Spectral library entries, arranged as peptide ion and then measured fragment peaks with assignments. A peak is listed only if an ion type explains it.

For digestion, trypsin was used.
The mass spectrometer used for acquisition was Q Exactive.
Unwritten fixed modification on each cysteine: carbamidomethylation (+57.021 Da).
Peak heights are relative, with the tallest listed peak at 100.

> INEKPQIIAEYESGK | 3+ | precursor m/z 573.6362
	200.140;28 <a2>
	204.135;15 <y2>
	211.108;11 <b2-NH3>
	228.135;39 <b2>
	291.166;77 <y3>
	339.204;47 <internal-PQI>
	420.209;12 <y4>
	468.248;16 <b4-NH3>
	583.274;45 <y5>
	710.383;16 <b6>
	712.316;21 <y6>
	783.359;100 <y7>
	803.422;42 <y14++>
	823.467;52 <b7>
	896.435;41 <y8>
	1234.637;68 <y11>
P(correct): 99%